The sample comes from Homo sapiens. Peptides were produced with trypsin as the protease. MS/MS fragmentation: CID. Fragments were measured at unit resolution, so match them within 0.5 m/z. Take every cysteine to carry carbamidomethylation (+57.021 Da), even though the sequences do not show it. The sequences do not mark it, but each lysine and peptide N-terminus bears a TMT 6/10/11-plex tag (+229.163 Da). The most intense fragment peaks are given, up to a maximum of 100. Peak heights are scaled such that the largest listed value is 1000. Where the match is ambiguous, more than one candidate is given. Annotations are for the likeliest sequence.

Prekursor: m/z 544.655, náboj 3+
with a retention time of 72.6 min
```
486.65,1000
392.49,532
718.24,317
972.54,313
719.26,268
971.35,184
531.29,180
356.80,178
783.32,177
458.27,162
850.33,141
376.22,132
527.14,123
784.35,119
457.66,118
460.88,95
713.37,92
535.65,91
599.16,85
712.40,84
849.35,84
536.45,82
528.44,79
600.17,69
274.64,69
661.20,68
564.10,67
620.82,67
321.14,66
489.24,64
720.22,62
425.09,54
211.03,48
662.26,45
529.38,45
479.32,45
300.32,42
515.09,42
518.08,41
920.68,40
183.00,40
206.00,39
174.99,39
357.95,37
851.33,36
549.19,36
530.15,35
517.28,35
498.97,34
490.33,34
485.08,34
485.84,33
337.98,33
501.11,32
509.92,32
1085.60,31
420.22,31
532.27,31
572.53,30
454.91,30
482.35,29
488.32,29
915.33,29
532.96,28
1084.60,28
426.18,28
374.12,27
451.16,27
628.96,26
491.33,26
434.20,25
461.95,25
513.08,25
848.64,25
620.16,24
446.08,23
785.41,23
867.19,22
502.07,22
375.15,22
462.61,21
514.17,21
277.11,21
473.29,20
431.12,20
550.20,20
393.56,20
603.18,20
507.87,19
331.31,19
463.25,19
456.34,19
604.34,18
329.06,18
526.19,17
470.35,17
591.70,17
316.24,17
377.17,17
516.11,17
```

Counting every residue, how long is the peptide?
Number of residues: 12.

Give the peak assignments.
y1 174.99, y2 337.98, b4++ 356.80, y7++ 425.09, y3 451.16, b6++ 457.66, y8++ 460.88, b7++ 486.65, y9++ 517.28, b3 599.16, y5 661.20, b4 712.40, y6 718.24, b5 783.32, y7 849.35, b7 971.35, b8 1084.60

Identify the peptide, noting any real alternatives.
QLQIAMGIPLYR
Estimated confidence: 99%
Other candidates: none close

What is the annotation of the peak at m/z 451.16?
The ion y3 accounts for m/z 451.16: the last 3 residues (LYR), charge 1+.